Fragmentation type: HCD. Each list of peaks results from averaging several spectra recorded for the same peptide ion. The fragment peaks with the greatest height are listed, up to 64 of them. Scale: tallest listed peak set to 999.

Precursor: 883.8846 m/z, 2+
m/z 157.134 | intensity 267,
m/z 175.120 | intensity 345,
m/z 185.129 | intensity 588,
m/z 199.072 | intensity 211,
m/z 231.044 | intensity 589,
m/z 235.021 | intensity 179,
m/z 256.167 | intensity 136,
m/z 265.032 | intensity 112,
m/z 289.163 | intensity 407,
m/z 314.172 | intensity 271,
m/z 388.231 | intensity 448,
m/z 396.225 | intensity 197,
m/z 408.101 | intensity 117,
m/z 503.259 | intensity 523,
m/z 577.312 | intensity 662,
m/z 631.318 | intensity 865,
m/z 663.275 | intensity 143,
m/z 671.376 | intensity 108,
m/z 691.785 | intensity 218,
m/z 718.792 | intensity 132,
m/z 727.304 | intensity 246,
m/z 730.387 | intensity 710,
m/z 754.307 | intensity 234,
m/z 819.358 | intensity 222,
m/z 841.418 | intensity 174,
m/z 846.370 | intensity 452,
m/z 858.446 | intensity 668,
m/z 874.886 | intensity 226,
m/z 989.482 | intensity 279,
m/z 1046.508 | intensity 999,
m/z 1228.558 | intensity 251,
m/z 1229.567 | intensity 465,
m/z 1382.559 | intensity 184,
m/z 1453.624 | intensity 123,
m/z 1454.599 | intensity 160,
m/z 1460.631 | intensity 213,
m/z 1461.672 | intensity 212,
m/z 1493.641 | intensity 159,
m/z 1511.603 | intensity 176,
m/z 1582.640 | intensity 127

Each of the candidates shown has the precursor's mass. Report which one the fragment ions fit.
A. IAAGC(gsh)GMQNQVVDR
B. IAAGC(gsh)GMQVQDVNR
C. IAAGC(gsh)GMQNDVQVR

Answer: B, IAAGC(gsh)GMQVQDVNR.

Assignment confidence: near certain
Ions assigned: [(157.134, "a2"), (175.120, "y1"), (185.129, "b2"), (256.167, "b3"), (289.163, "y2"), (388.231, "y3"), (503.259, "y4"), (631.318, "y5"), (718.792, "y10-H2O 2+"), (730.387, "y6"), (841.418, "y7-NH3"), (858.446, "y7"), (874.886, "precursor-H2O 2+"), (989.482, "y8"), (1046.508, "y9"), (1454.599, "y10"), (1511.603, "y11"), (1582.640, "y12")]